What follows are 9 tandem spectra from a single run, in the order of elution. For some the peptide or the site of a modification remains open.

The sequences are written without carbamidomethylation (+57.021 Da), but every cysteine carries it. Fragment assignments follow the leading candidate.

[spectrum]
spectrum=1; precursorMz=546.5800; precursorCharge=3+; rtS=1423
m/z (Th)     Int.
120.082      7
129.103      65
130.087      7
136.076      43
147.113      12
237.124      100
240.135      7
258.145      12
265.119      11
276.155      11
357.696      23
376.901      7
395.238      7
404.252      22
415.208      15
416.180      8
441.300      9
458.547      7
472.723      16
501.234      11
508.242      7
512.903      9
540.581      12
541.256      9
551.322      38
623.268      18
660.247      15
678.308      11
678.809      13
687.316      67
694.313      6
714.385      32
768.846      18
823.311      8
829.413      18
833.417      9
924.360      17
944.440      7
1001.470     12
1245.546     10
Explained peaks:
  147.113 y1
  276.155 y2
  404.252 y3
  551.322 y4
  714.385 y5
  357.696 y5++
  829.413 y6
  415.208 y6++
  944.440 y7
  472.723 y7++
  1001.470 y8
  501.234 y8++
  623.268 y10++
  687.316 y11++
  458.547 y11+++
  768.846 y12++
  512.903 y12+++
  265.119 b2
  508.242 b4
  694.313 b6
  924.360 b8
  129.103 y1-H2O
  130.087 y1-NH3
  258.145 y2-H2O
  678.308 y11-H2O++
  678.809 y11-NH3++
  237.124 a2
  540.581 prec-H2O+++
  120.082 imm. F
  136.076 imm. Y
Proposed peptides:
1. TYKDEGN[Deamidated]DYFKEK: 90%
Formula: C73H104N16O27 | Precursor mass error: -4.6 ppm | Cleavages seen: 12 of 12 | Taxon: Homo sapiens

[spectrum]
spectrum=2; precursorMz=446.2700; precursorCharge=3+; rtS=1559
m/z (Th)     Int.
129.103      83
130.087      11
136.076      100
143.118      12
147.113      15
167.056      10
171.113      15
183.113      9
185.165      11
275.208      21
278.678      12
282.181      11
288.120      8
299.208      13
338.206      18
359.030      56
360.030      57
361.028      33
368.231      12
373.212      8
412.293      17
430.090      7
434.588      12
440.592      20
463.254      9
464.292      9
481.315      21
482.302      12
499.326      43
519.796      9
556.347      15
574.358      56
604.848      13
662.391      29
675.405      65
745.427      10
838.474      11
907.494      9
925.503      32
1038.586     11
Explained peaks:
  147.113 y1
  275.208 y2
  574.358 y5
  675.405 y6
  338.206 y6++
  838.474 y7
  925.503 y8
  463.254 y8++
  1038.586 y9
  519.796 y9++
  604.848 y11++
  299.208 b3
  412.293 b4
  499.326 b5
  662.391 b6
  129.103 y1-H2O
  130.087 y1-NH3
  556.347 y5-H2O
  278.678 y5-H2O++
  907.494 y8-H2O
  183.113 b2-NH3
  282.181 b3-NH3
  481.315 b5-H2O
  482.302 b5-NH3
  745.427 b7-H2O
  440.592 prec-NH3+++
  143.118 int(AV-CO)
  171.113 int(AV)
  288.120 int(TEG)
  136.076 imm. Y
Proposed peptides:
1. KAVISYTEGLKK: 90%
Formula: C61H105N15O18 | Precursor mass error: +8.9 ppm | Cleavages seen: 8 of 11 | Taxon: Homo sapiens

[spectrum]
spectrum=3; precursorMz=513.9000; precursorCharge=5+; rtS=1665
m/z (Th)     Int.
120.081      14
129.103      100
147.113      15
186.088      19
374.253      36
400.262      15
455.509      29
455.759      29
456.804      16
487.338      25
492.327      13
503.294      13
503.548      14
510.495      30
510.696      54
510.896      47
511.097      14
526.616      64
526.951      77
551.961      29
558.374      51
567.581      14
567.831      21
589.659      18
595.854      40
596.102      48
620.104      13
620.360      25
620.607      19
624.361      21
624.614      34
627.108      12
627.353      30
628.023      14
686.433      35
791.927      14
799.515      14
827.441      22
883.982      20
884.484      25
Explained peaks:
  374.253 y3
  487.338 y4
  558.374 y5
  686.433 y6
  799.515 y7
  400.262 y7++
  456.804 y8++
  492.327 y9++
  628.023 y16+++
  186.088 b2
  791.927 b13++
  827.441 b14++
  551.961 b14+++
  883.982 b15++
  589.659 b15+++
  627.353 b16+++
  510.495 prec-NH3^5
  510.696 prec-NH3^5 isotope
  510.896 prec-NH3^5 2nd isotope
  511.097 prec-NH3^5 3rd isotope
  884.484 b15++ isotope
Proposed peptides:
1. ANLKEKKERNQNEALLQAIKAR: 90%
Formula: C109H193N37O34 | Precursor mass error: +4.9 ppm | Cleavages seen: 9 of 21 | Taxon: Homo sapiens

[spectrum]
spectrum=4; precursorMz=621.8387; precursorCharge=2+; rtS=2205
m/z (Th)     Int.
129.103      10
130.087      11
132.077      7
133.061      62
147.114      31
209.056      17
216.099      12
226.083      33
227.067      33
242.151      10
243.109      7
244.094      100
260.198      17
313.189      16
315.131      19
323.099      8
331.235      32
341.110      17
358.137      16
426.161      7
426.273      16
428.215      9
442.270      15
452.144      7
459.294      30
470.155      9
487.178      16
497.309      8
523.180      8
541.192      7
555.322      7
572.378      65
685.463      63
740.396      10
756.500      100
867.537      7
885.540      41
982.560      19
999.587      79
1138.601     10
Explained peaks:
  147.114 y1
  260.198 y2
  331.235 y3
  459.294 y4
  572.378 y5
  685.463 y6
  756.500 y7
  885.540 y8
  999.587 y9
  244.094 b2
  358.137 b3
  487.178 b4
  129.103 y1-H2O
  130.087 y1-NH3
  442.270 y4-NH3
  867.537 y8-H2O
  982.560 y9-NH3
  555.322 y10-H2O++
  226.083 b2-H2O
  227.067 b2-NH3
  341.110 b3-NH3
  470.155 b4-NH3
  541.192 b5-NH3
  216.099 a2
  242.151 int(LQ)
  243.109 int(QN)
  313.189 int(LQA)
  315.131 int(NEA)
  426.273 int(ALLQ)
  428.215 int(NEAL)
Proposed peptides:
1. N[Deamidated]QNEALLQAIK: 50%
2. NQ[Deamidated]NEALLQAIK: 50%
Taxon: Homo sapiens

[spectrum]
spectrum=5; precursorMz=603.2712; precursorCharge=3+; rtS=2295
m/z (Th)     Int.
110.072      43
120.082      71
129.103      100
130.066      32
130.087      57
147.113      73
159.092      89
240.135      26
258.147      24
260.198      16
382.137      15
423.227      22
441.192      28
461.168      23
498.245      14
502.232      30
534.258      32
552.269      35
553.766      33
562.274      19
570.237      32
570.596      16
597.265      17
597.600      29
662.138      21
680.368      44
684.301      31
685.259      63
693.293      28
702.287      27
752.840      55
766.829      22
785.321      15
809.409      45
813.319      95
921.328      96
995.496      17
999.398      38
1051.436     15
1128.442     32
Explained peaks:
  147.113 y1
  423.227 y3
  552.269 y4
  680.368 y5
  809.409 y6
  995.496 y7
  498.245 y7++
  562.274 y8++
  752.840 y11++
  502.232 y11+++
  441.192 b4
  570.237 b5
  685.259 b6
  813.319 b7
  999.398 b8
  1128.442 b9
  693.293 b11++
  766.829 b12++
  129.103 y1-H2O
  130.087 y1-NH3
  258.147 y2-H2O
  130.066 y2-NH3++
  534.258 y4-H2O
  553.766 y8-NH3++
  785.321 a7
  597.265 prec-H2O+++
  597.600 prec-NH3+++
  382.137 int(HED)
  110.072 imm. H
  120.082 imm. F
  159.092 imm. W
Proposed peptides:
1. [Acetyl]-GGFHEDQWEKEFEK: 99%
Formula: C82H110N20O27 | Precursor mass error: +3.8 ppm | Cleavages seen: 11 of 13 | Taxon: Homo sapiens

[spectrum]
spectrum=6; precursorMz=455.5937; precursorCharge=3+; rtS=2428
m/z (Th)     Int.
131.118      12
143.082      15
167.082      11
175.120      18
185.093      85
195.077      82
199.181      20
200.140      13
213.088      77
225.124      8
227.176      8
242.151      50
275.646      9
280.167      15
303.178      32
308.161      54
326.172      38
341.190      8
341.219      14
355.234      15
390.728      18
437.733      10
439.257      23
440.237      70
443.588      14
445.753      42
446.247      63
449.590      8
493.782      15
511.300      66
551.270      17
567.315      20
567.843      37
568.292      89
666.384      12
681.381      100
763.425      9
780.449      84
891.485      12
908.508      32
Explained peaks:
  175.120 y1
  303.178 y2
  440.237 y3
  568.292 y4
  681.381 y5
  780.449 y6
  390.728 y6++
  908.508 y7
  511.300 y8++
  567.843 y9++
  551.270 y4-NH3
  763.425 y6-NH3
  891.485 y7-NH3
  446.247 y7-NH3++
  213.088 b2-H2O
  326.172 b3-H2O
  439.257 b4-H2O
  567.315 b5-H2O
  666.384 b6-H2O
  449.590 prec-H2O+++
  199.181 int(LL-CO)
  227.176 int(LL)
  242.151 int(LQ)
  341.219 int(LQV)
  355.234 int(LLQ)
Proposed peptides:
1. [Acetyl]-STLLQVLQHQR: 99%
Formula: C59H101N19O18 | Precursor mass error: +1.5 ppm | Cleavages seen: 9 of 10 | Taxon: Homo sapiens

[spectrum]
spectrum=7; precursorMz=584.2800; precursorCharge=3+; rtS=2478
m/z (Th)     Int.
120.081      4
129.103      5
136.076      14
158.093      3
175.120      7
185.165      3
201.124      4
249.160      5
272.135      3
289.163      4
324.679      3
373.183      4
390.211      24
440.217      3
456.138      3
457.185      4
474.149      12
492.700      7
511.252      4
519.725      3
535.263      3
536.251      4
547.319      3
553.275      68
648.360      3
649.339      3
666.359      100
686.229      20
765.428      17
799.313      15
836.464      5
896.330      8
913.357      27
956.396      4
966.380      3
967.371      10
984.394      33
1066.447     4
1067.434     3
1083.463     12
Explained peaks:
  175.120 y1
  289.163 y2
  390.211 y3
  553.275 y4
  666.359 y5
  765.428 y6
  836.464 y7
  158.093 y1-NH3
  272.135 y2-NH3
  373.183 y3-NH3
  535.263 y4-H2O
  536.251 y4-NH3
  324.679 y5-H2O++
  457.185 b4-H2O
  136.076 imm. Y
Proposed peptides:
1. KCADPDLN[Deamidated]AVLYTNR: 75%
2. KCADPDLNAVLYTNR via the M+1 peak: 15%
Taxon: Homo sapiens

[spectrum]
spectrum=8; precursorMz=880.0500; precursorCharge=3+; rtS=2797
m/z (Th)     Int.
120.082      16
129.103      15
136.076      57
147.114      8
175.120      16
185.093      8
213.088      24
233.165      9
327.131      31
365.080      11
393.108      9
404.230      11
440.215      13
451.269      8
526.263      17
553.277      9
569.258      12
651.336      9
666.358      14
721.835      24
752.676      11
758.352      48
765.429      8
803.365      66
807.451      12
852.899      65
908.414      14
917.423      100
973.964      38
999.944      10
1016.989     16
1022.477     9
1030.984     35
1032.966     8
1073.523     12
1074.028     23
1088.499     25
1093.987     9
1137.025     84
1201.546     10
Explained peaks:
  175.120 y1
  451.269 y3
  807.451 y6
  404.230 y6++
  526.263 y8++
  721.835 y11++
  803.365 y12++
  852.899 y13++
  917.423 y14++
  973.964 y15++
  1030.984 y16++
  1088.499 y17++
  1137.025 y18++
  758.352 y18+++
  908.414 y14-H2O++
  1022.477 y16-NH3++
  185.093 int(PD-CO)
  213.088 int(PD)
  327.131 int(PDN)
  440.215 int(PDNL)
  569.258 int(PDNLE)
  120.082 imm. F
  136.076 imm. Y
Proposed peptides:
1. [Acetyl]-YCPDNLEVYFEDEDRAELYR: 99%
Formula: C116H164N28O41S | Precursor mass error: -1.8 ppm | Cleavages seen: 12 of 19 | Taxon: Homo sapiens

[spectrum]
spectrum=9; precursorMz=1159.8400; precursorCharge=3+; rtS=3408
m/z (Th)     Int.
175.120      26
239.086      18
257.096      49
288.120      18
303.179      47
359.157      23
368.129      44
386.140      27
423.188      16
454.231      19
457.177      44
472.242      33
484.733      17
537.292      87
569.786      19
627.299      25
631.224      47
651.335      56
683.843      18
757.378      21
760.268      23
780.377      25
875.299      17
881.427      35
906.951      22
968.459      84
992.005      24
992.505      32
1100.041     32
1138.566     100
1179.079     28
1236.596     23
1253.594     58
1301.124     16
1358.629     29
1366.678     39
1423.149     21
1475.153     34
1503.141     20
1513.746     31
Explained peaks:
  175.120 y1
  303.179 y3
  537.292 y5
  651.335 y6
  780.377 y7
  881.427 y8
  968.459 y9
  484.733 y9++
  1138.566 y11
  569.786 y11++
  1253.594 y12
  627.299 y12++
  1366.678 y13
  683.843 y13++
  1513.746 y14
  757.378 y14++
  906.951 y17++
  992.005 y19++
  1100.041 y21++
  1179.079 y23++
  1236.596 y24++
  1301.124 y25++
  1358.629 y26++
  1423.149 y27++
  472.242 b5
  454.231 b5-H2O
  288.120 int(SEA)
  359.157 int(SEAA)
  992.505 y19++ isotope
Proposed peptides:
1. LSEAACEDEDSASEGLGELFLDGLSTENPHGAR via the M+1 peak: 90%
Formula: C143H222N40O59S | Cleavages seen: 20 of 32 | Taxon: Homo sapiens

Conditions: Organism: Homo sapiens. Digestion was done with trypsin. MS2 fragmentation method: HCD.